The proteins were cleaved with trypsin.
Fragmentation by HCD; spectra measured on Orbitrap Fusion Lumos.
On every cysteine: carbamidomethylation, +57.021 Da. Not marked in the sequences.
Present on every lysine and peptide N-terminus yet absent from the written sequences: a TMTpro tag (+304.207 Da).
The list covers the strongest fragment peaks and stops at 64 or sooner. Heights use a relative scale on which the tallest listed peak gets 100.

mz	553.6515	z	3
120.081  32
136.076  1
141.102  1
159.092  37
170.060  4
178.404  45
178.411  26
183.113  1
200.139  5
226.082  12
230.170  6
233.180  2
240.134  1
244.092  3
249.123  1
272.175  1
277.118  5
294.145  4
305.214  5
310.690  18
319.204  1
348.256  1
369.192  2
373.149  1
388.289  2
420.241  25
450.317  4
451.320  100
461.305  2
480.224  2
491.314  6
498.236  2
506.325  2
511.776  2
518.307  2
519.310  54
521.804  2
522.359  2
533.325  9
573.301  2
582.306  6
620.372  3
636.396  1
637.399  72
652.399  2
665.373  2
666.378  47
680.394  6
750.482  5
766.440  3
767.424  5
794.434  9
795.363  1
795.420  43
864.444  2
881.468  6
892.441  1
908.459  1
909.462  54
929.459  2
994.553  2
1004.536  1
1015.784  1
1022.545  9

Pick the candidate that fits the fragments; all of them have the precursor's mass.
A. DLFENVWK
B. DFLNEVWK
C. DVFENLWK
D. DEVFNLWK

Result: C, DVFENLWK.

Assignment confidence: 0.99
Peaks accounted for: 120.081 -> imm F, 159.092 -> imm W, 226.082 -> int EN-H2O, 244.092 -> int EN, 249.123 -> int FE-CO, 277.118 -> int FE, 305.214 -> intact tag, 310.690 -> y2-NH3 2+, 319.204 -> y2 2+, 420.241 -> b1, 451.320 -> y1, 491.314 -> a2, 519.310 -> b2, 620.372 -> y2-NH3, 637.399 -> y2, 666.378 -> b3, 750.482 -> y3, 767.424 -> a4, 795.420 -> b4, 881.468 -> a5, 892.441 -> b5-NH3, 909.462 -> b5, 994.553 -> a6, 1004.536 -> b6-H2O, 1022.545 -> b6